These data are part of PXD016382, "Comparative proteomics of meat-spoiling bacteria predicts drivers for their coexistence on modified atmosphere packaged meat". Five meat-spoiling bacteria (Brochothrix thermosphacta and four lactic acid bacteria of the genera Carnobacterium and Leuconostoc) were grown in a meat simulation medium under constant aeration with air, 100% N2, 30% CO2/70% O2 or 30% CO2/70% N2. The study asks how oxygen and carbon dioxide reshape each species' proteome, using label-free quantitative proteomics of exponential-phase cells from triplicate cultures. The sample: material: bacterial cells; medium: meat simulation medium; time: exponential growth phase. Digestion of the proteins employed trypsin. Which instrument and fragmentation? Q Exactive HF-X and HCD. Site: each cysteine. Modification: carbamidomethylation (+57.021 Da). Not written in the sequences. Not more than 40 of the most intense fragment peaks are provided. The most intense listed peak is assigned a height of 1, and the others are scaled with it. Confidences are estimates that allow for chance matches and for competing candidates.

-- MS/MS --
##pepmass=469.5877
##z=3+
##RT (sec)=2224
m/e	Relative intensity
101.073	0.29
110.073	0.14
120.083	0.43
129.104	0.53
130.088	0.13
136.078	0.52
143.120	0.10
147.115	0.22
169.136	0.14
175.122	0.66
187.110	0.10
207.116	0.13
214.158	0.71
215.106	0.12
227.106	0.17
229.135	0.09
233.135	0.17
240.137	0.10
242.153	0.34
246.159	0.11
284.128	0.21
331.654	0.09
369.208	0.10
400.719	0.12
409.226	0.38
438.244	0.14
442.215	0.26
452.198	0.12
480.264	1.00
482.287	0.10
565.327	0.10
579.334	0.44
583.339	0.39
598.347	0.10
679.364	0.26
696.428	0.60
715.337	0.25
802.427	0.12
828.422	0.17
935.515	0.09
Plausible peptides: {"VDEKQDLVAYAR": "99%"}
Theoretical neutral mass: 1405.7201 Da; Explained intensity: 41%; Bond coverage: 8 of 11; Order not shown by the fragments: V1-D2, E3-K4, Q5-D6
Explained peaks:
  101.073 Imm-Q
  136.078 Imm-Y
  175.122 y1
  187.110 a2
  215.106 b2
  229.135 y2-NH3
  246.159 y2
  409.226 y3
  480.264 y4
  579.334 y5
  715.337 b6
  828.422 b7
  935.515 y8